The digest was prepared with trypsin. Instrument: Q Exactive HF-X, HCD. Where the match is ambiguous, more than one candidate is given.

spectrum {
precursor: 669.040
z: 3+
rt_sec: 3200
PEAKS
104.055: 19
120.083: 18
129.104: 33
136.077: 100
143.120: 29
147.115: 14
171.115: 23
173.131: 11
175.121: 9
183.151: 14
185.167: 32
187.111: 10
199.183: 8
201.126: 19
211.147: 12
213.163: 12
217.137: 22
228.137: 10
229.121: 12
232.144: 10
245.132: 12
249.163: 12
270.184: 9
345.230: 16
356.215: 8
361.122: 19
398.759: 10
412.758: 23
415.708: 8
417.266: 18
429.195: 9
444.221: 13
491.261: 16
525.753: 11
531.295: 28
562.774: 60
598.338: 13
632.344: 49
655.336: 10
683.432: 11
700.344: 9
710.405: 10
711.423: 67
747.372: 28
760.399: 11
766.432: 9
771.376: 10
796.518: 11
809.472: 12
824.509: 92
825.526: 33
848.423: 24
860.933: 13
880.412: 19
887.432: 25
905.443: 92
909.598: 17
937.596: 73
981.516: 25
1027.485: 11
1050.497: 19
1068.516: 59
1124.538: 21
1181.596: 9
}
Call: SGRPISILLYGTDTGELGR (prob. 99%)
Modified residues: none
Molecular formula: C87H145N25O29
Intensity explained: 63%
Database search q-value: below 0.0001
Protein match: Cell envelope-associated transcriptional attenuator LytR-CpsA-Psr, subfamily F2 (As in PMID19099556) (C122C_1542, A0A9Q3SVE4)
Taxon: Leuconostoc gasicomitatum
Order not fixed by the main ion series: S1-S6, G15-E16
Peak assignments: 136.077: Imm-Y, 143.120: int. LG-CO, 171.115: int. LG, 173.131: int. IS-CO, 175.121: y_1, 183.151: int. PI-CO, 201.126: int. IS, 211.147: int. PI, 232.144: y_2, 345.230: y_3, 356.215: b_7++, 412.758: b_8++, 415.708: y_8-H2O++, 444.221: y_9-H2O++, 525.753: y_10-H2O++, 531.295: y_5, 598.338: b_6, 632.344: y_6, 683.432: a_7, 711.423: b_7, 747.372: y_7, 796.518: a_8, 824.509: b_8, 848.423: y_8, 887.432: y_9-H2O, 905.443: y_9, 909.598: a_9, 937.596: b_9, 1050.497: y_10-H2O, 1068.516: y_10, 1181.596: y_11